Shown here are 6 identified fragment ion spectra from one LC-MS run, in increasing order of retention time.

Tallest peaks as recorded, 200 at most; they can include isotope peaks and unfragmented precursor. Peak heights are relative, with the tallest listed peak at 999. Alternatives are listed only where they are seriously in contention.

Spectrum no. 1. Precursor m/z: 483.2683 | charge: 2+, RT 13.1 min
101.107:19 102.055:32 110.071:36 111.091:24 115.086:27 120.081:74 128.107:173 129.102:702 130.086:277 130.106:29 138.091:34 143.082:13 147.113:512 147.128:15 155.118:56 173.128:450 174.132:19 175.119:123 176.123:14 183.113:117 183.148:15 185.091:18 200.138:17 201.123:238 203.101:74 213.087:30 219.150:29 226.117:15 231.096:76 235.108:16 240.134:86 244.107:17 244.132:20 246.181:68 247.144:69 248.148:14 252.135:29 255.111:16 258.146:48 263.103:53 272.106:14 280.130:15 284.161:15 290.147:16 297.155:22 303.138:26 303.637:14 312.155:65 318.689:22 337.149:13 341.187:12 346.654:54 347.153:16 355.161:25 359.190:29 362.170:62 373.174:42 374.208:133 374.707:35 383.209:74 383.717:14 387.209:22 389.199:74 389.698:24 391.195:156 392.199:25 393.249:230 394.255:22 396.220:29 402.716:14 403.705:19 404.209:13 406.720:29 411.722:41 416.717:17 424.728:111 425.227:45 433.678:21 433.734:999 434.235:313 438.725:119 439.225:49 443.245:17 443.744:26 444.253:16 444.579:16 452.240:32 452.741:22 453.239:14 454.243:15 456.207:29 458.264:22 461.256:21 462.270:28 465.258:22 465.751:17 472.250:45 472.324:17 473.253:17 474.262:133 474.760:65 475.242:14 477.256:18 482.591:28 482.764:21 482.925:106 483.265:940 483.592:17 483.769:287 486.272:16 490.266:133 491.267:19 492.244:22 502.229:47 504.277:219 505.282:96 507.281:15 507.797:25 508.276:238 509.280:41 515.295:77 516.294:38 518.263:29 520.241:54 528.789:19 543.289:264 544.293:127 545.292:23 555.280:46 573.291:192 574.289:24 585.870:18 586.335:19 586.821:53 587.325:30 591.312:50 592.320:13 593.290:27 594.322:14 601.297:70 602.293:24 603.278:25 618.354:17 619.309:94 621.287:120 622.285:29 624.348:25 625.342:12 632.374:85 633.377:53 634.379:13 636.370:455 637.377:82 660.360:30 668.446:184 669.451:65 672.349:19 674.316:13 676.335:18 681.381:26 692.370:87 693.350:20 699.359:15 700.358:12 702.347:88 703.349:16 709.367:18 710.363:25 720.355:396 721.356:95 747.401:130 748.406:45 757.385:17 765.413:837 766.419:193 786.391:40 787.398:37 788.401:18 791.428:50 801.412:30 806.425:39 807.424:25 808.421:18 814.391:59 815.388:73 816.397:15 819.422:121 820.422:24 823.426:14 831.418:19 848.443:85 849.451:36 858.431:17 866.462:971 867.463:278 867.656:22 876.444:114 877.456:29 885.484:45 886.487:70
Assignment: VTEKDFVK
P(correct): 0.99
Calculated monoisotopic mass: 964.5229 Da
Error: -0.9 ppm
Bonds covered: 7 of 7
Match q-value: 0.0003
Peak identities: y7^2+ 433.73, y7 866.46, p^2+ 483.27, y6 765.41, y1-H2O 129.10, y1 147.11, y5 636.37, a2 173.13, b6 720.36, y7^2+ 13C 434.24, p^2+ 13C 483.77, y7 13C 867.46, y1-NH3 130.09, y4 508.28, b2 201.12, y3 393.25, y6 13C 766.42, b5 573.29, KDF internal 391.20, y6-H2O^2+ 374.21, y4-H2O 490.27, p-H2O^2+ 474.26, y6-H2O 747.40, b7 819.42, b2-H2O 183.11, y7-H2O^2+ 424.73, b6 13C 721.36, b6-H2O 702.35, EK-H2O internal 240.13, y7-H2O 848.44, y5 13C 637.38, TE internal 231.10, y6^2+ 383.21, TE-CO internal 203.10, immonium F 120.08, FV internal 247.14, y2 246.18, b3-H2O 312.16, p-H2O^2+ 13C 474.76, DFV internal 362.17, EKDF internal 520.24, DF internal 263.10, a7 791.43, EK internal 258.15, b5-H2O 555.28, y6-H2O 13C 748.41, y7-H2O^2+ 13C 425.23, EKD internal 373.17, y4 13C 509.28, y7-H2O 13C 849.45, y6-H2O^2+ 13C 374.71, immonium E 102.06, TE-H2O internal 213.09, b7-H2O 801.41, TEK internal 359.19, y1-H2O 13C 130.11, FV-CO internal 219.15, KDF internal 13C 392.20, EKD-H2O internal 355.16, b7 13C 820.42, b5 13C 574.29, a5 545.29, b4 458.26, y5^2+ 318.69, y3 13C 394.26, immonium K 101.11, a2 13C 174.13, y4-H2O 13C 491.27, y5-H2O 618.35, b6-H2O 13C 703.35, DF-CO internal 235.11, FV internal 13C 248.15

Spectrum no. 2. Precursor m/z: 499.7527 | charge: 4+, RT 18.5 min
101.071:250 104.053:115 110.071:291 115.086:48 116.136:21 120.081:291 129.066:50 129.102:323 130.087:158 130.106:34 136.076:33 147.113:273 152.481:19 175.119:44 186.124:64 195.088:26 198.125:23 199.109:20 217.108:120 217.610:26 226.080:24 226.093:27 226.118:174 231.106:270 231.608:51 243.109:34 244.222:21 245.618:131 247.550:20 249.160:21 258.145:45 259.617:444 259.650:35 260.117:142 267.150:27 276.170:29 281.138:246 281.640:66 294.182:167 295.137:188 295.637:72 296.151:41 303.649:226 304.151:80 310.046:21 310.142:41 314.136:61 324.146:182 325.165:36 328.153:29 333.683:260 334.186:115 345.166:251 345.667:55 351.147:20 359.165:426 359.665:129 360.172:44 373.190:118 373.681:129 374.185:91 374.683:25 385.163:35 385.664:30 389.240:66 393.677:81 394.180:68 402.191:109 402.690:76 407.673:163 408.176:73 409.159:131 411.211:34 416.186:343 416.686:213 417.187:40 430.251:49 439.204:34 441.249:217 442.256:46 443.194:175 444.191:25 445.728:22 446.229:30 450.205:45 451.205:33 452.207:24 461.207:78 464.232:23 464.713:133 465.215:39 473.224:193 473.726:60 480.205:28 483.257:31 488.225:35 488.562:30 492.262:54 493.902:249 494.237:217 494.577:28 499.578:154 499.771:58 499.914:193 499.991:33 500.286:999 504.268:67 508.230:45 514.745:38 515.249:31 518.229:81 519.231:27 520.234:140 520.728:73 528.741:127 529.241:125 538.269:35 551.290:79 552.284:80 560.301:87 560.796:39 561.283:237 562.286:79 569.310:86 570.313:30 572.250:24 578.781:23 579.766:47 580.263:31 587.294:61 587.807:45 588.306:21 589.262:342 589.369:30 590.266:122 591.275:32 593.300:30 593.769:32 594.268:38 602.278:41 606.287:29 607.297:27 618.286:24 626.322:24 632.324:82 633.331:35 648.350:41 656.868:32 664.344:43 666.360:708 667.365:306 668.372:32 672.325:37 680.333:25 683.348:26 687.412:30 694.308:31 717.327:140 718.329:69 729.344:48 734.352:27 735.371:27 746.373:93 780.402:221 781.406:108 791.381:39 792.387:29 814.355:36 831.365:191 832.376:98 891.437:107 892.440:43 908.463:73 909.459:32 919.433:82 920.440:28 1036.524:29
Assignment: IGKMYAKPETMNAGDLEK
P(correct): 0.90
Calculated monoisotopic mass: 1994.9805 Da
Error: +0.6 ppm
Bonds covered: 10 of 17
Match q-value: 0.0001
Peak identities: y1-H2O 129.10, y1 147.11, y5 561.28, y1-NH3 130.09, y7^2+ 373.68, immonium M 104.05, y7 746.37, y7^2+ 13C 374.19, b10^2+ 560.30, y6 632.32, y5 13C 562.29, b10-H2O^2+ 551.29, y4 504.27, y3 389.24, b4 430.25, y7-NH3 729.34, y2-H2O 258.15, b6 664.34, y11-NH3^2+ 594.27, y6 13C 633.33, y1-H2O 13C 130.11, y8^2+ 439.20, immonium Y 136.08, y11-H2O^2+ 593.77, b5 593.30, y7^2+ 13C2 374.68
Probable second peptide in the scan: HWHGAQNPQFFK, 3+, precursor 499.58. Ions: y2 294.18, b2 324.15, y3 441.25, b3 461.21, b4 518.23, y4 569.31, b5 589.26, y5 666.36, b6 717.33, y6 780.40, b7 831.37, y7 908.46, y9 1036.52

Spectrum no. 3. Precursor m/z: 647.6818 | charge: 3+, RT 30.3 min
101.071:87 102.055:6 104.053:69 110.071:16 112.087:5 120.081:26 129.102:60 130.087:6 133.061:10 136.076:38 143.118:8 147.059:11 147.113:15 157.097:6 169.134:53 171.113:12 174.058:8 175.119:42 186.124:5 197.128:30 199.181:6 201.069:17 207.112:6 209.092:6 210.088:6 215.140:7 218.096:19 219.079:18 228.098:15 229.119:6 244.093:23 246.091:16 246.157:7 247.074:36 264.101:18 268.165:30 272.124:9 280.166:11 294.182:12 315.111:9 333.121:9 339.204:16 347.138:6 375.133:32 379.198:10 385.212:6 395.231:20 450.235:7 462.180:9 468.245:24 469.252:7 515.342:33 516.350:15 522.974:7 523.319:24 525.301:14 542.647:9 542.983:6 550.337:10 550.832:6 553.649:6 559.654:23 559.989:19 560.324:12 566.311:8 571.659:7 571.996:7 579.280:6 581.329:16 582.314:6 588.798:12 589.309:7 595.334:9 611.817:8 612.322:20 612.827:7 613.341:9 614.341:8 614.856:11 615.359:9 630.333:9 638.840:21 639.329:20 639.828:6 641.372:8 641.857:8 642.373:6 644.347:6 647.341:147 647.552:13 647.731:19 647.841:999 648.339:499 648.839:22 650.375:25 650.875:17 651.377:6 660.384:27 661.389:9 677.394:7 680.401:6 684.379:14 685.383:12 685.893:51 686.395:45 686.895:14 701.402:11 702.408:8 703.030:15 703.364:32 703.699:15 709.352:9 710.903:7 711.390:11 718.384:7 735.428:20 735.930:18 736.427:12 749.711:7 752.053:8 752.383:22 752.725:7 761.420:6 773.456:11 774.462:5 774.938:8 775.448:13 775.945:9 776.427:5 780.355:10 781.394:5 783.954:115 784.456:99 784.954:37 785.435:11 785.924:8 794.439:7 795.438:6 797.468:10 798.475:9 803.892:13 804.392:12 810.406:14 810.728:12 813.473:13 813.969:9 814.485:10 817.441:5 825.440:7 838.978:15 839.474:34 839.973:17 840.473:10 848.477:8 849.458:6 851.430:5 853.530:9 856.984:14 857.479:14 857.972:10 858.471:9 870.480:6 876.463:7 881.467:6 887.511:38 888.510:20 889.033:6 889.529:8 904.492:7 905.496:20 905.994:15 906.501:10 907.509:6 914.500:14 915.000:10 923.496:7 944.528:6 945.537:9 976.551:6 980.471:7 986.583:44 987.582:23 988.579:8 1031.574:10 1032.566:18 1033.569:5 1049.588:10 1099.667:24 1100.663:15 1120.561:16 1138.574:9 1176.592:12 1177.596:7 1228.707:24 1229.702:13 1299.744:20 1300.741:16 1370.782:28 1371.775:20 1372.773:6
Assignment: MDQPVAAEIVNLHKTFK
P(correct): 0.99
Calculated monoisotopic mass: 1940.0190 Da
Error: +2.4 ppm
Bonds covered: 15 of 16
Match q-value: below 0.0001
Peak identities: y14^2+ 783.95, y14^2+ 13C 784.46, immonium Q 101.07, immonium M 104.05, y1-H2O 129.10, PV-CO internal 169.13, y12^2+ 685.89, y12^2+ 13C 686.40, y8 986.58, y7 887.51, y14^2+ 13C2 784.95, b2 247.07, y15-NH3^2+ 839.47, b3 375.13, PV internal 197.13, PVA internal 268.17, y12 1370.78, y5 660.38, immonium F 120.08, y11^2+ 650.38, PVAAE internal 468.25, y9 1099.67, y4 523.32, y10 1228.71, DQ internal 244.09, y8 13C 987.58, y11 1299.74, y16^2+ 905.50, y12 13C 1371.78, y13^2+ 735.43, y3 395.23, y7 13C 888.51, y13^2+ 13C 735.93, a2 219.08, y15-NH3^2+ 13C 839.97, y11^2+ 13C 650.88, PVAA internal 339.20, PVAAEI internal 581.33, immonium H 110.07, y11 13C 1300.74, y9 13C 1100.66, y1 147.11, y15-H2O^2+ 838.98, y16^2+ 13C 905.99, y12^2+ 13C2 686.90, y10 13C 1229.70, y14-NH3^2+ 775.45, y2 294.18, y13^2+ 13C2 736.43, VA internal 171.11, y10^2+ 614.86, y15-NH3^2+ 13C2 840.47, y9^2+ 550.34, y16^2+ 13C2 906.50, y5 13C 661.39, y14-NH3^2+ 13C 775.95, AAE internal 272.12, y10^2+ 13C 615.36, y11-NH3^2+ 641.86, VA-CO internal 143.12, y8 13C2 988.58, y11-H2O^2+ 641.37, y14^3+ 522.97, PVAAE internal 13C 469.25, y1-NH3 130.09, y12 13C2 1372.77, immonium E 102.06, y11^2+ 13C2 651.38, y7-NH3 870.48, a3 347.14

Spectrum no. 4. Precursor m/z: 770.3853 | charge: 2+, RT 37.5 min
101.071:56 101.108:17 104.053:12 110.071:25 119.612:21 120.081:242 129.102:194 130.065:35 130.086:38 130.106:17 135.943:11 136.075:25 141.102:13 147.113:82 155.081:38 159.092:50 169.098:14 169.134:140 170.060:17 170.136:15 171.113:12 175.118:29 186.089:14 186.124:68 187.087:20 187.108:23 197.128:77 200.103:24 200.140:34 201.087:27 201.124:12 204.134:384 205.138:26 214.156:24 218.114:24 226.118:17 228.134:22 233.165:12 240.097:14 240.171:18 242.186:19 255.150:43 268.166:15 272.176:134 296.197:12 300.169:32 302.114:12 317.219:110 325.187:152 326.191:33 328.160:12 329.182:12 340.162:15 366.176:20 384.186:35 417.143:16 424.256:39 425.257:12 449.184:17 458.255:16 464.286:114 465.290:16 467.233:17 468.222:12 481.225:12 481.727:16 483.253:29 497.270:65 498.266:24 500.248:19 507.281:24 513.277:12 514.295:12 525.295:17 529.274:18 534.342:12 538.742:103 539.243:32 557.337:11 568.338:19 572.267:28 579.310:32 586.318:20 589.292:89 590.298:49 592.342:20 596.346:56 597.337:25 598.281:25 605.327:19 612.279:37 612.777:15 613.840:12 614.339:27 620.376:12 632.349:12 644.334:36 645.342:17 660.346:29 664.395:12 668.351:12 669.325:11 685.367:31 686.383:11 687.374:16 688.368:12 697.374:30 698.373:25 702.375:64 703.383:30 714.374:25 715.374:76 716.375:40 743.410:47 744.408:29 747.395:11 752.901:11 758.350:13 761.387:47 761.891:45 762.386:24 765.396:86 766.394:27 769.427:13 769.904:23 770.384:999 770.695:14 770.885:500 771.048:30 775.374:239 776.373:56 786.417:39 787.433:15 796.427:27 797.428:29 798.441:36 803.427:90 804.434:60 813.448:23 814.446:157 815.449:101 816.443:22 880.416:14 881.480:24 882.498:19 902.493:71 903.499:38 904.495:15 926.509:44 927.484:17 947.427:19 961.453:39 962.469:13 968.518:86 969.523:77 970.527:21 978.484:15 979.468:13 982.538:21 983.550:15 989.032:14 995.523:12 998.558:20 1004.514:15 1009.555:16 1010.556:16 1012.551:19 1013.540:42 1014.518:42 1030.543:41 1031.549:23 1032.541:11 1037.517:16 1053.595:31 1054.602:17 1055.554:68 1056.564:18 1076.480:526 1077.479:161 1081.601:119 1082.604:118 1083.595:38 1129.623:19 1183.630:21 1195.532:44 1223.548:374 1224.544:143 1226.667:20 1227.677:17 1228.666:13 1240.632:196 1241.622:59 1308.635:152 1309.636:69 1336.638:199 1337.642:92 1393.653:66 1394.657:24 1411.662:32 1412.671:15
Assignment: GGIREFDWDFIGK
P(correct): 0.99
Calculated monoisotopic mass: 1538.7518 Da
Error: +2.8 ppm
Bonds covered: 9 of 12
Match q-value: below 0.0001
Peak identities: p^2+ 770.38, b9 1076.48, p^2+ 13C 770.89, y2 204.13, b10 1223.55, immonium F 120.08, b7 775.37, b11 1336.64, y1-H2O 129.10, b9 13C 1077.48, a11 1308.64, b10 13C 1224.54, y4 464.29, y3 317.22, b9^2+ 538.74, b11 13C 1337.64, y6 765.40, y1 147.11, a11 13C 1309.64, y2-H2O 186.12, b12 1393.65, b7 13C 776.37, immonium W 159.09, b8 961.45, y1-NH3 130.09, b10^2+ 612.28, a3 200.14, b9^2+ 13C 539.24, y5 579.31, b6 660.35, y6 13C 766.39, y2 13C 205.14, b12 13C 1394.66, y2-NH3 187.11, b3 228.13, FDW internal 449.18, y1-H2O 13C 130.11, immonium K 101.11, y4 13C 465.29, DWD internal 417.14, b10^2+ 13C 612.78, y7 880.42, b7-NH3 758.35, b5 513.28, a6 632.35, GI internal 171.11, DW internal 302.11, b8^2+ 481.23
Probable second peptide in the scan: VPASQIFAPGLPVQVTIKDQQA, 3+, precursor 769.76. Ions: b2 197.13, y2 218.11, b3 268.17, b5 483.25, y5 589.29, y6 702.38, b7 743.41, y7 803.43, b8 814.45, y8 902.49, b10 968.52, b11 1081.60, y10 1129.62, y11 1226.67

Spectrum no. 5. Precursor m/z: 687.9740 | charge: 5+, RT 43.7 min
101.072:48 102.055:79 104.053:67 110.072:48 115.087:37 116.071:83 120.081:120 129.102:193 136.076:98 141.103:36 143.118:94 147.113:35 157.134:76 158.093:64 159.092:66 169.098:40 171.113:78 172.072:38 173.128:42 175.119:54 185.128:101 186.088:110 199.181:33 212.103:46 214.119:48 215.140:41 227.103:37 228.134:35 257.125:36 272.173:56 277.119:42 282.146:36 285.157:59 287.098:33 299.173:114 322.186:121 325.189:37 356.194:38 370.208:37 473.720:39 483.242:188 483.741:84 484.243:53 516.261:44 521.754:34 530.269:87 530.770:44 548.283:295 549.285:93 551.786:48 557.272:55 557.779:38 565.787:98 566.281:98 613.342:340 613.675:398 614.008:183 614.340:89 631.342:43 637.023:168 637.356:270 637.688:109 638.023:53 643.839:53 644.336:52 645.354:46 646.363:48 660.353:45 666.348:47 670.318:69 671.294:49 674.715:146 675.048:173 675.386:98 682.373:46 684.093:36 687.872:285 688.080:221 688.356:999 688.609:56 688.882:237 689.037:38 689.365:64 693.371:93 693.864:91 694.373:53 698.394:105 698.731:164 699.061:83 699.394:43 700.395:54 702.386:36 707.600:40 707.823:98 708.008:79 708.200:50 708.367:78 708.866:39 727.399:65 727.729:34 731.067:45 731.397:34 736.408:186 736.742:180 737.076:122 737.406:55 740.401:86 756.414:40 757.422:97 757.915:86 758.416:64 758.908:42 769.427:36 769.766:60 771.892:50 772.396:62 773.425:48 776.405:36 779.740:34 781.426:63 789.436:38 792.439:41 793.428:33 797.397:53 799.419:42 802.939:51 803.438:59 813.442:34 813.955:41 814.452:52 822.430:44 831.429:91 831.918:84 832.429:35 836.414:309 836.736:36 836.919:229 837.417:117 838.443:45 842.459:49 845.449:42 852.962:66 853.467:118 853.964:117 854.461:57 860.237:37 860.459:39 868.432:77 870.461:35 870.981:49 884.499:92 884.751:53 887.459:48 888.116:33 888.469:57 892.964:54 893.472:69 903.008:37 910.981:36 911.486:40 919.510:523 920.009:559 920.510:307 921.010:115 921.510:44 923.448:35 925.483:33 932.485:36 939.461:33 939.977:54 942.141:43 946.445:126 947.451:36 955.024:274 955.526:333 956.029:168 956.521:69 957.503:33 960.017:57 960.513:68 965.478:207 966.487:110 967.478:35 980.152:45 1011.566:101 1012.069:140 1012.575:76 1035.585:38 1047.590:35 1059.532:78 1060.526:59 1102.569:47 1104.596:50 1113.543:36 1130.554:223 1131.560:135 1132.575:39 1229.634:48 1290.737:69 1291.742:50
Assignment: GNDQVRFELAVNALAPNIKVIAPWRDPEFR
P(correct): 0.99
Calculated monoisotopic mass: 3434.8211 Da
Error: +3.6 ppm
Bonds covered: 20 of 29
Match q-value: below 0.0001
Peak identities: y15^2+ 13C 920.01, y15^2+ 919.51, y15^3+ 13C 613.68, y15^3+ 613.34, y16^2+ 13C 955.53, y15^2+ 13C2 920.51, y4 548.28, y16^2+ 955.02, y16^3+ 13C 637.36, b10 1130.55, y19^3+ 736.41, y15^3+ 13C2 614.01, y19^3+ 13C 736.74, y17^3+ 13C 675.05, y16^2+ 13C2 956.03, y16^3+ 637.02, y18^3+ 13C 698.73, y17^3+ 674.72, y17^2+ 13C 1012.07, b10 13C 1131.56, b8 946.45, y19^3+ 13C2 737.08, y2 322.19, immonium F 120.08, y15^2+ 13C3 921.01, NAL internal 299.17, y16^3+ 13C2 637.69, y18^3+ 698.39, y17^2+ 1011.57, b10^2+ 565.79, y17^3+ 13C2 675.39, y12^2+ 757.42, y4 13C 549.29, y11^2+ 693.37, y15^3+ 13C3 614.34, b9^2+ 530.27, y18^3+ 13C2 699.06, immonium E 102.06, b9 1059.53, y17^2+ 13C2 1012.58, b6 670.32, immonium W 159.09, y1-NH3 158.09, y20^3+ 13C 769.77, AVN internal 285.16, b10-NH3^2+ 557.27, y19^3+ 13C3 737.41, y1 175.12, y16^3+ 13C3 638.02, y10^2+ 643.84, y10^2+ 13C 644.34, y13^2+ 13C 814.45, y14^2+ 870.98, b11 1229.63, immonium Q 101.07, y8^2+ 551.79, a10 1102.57, b9^2+ 13C 530.77, y18^3+ 13C3 699.39, y13^2+ 813.96, y15-NH3^2+ 13C 911.49, b8^2+ 473.72, AVNA internal 356.19, b10-NH3^2+ 13C 557.78, b2 172.07, NALA internal 370.21, PNI internal 325.19, y20^3+ 769.43, y15-NH3^2+ 910.98, b8 13C 947.45, b10-NH3 1113.54, b9-NH3^2+ 521.75, b3 287.10

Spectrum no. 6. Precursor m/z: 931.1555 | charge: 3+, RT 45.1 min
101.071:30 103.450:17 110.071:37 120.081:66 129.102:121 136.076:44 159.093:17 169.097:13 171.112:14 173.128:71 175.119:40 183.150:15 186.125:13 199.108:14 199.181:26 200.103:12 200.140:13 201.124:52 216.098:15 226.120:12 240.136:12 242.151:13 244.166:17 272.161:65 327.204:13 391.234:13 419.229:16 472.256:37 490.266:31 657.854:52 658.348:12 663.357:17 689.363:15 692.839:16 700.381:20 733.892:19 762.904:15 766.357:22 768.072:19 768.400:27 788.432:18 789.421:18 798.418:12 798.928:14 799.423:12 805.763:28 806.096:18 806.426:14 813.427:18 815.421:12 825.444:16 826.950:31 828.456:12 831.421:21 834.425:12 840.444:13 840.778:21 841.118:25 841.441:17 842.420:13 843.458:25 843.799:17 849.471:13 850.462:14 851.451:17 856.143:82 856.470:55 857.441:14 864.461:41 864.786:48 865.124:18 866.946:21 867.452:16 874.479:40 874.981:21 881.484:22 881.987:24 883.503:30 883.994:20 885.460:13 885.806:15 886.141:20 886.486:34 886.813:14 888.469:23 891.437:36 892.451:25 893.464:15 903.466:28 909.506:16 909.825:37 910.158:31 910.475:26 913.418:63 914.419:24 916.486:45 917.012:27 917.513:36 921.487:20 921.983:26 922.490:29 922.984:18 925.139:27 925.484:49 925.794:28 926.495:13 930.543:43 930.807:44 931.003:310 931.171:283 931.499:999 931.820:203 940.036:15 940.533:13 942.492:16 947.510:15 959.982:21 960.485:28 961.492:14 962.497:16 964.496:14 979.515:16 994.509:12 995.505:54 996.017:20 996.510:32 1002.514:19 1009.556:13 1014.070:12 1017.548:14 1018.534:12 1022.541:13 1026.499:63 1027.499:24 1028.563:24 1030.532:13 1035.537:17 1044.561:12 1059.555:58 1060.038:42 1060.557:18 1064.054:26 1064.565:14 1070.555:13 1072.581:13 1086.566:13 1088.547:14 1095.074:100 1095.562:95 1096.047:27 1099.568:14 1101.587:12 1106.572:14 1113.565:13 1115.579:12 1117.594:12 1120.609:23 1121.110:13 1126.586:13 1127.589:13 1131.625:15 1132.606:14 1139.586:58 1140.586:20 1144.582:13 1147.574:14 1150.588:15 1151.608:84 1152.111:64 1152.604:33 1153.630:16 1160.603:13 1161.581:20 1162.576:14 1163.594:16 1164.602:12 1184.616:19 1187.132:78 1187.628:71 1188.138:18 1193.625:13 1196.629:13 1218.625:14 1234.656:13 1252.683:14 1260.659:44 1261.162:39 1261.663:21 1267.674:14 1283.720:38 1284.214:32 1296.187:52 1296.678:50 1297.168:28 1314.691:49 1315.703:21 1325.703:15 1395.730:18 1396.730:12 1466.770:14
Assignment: SIAFAIAKAWHEAGAKLIFNYQGER
P(correct): 0.90
Calculated monoisotopic mass: 2790.4606 Da
Error: -5.7 ppm
Bonds covered: 18 of 24
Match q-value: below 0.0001
Peak identities: y19^2+ 1095.07, y20^2+ 1151.61, y21^2+ 1187.13, a2 173.13, y21^2+ 13C 1187.63, immonium F 120.08, b3 272.16, y20^2+ 13C 1152.11, y7 913.42, y8 1026.50, y18^2+ 1059.56, y9 1139.59, y17^2+ 995.51, b2 201.12, y23^2+ 1296.19, y23^2+ 13C 1296.68, y22^2+ 1260.66, immonium Y 136.08, y23^3+ 864.46, b17-H2O^2+ 874.48, y1 175.12, y22^2+ 13C 1261.16, immonium H 110.07, b5-H2O 472.26, y20^2+ 13C2 1152.60, b16^2+ 826.95, b5 490.27, b17^2+ 883.50, immonium Q 101.07, y16^2+ 13C 960.49, y22^3+ 13C 841.12, y7 13C 914.42, y8 13C 1027.50, y6 766.36, y15^2+ 866.95, y16^2+ 959.98, y22^3+ 840.78, y22^2+ 13C2 1261.66, b17-H2O^2+ 13C 874.98, y9 13C 1140.59, y13^2+ 733.89, y12 1395.73, y21^2+ 13C2 1188.14, immonium W 159.09, a3 244.17, b12^2+ 663.36, y15^2+ 13C 867.45, b4 419.23, b18^2+ 940.04, y12-H2O^2+ 689.36, b12 1325.70, b15^2+ 762.90, y13 1466.77, y10 1267.67, b18^2+ 13C 940.53, AK internal 200.14, y19-NH3^2+ 1086.57, a4 391.23, y12 13C 1396.73, AGA internal 200.10, y14^2+ 798.42

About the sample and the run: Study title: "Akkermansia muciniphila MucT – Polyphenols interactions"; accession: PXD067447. The sample material stems from Akkermansia muciniphila ATCC BAA-835. Experimental condition: strain: MucT (ATCC BAA-835); material: cells; medium: basal medium; treatment: vehicle control; time: 12 h. Proteolysis was carried out with trypsin. Note that the data were acquired on Orbitrap Exploris 480 with HCD fragmentation.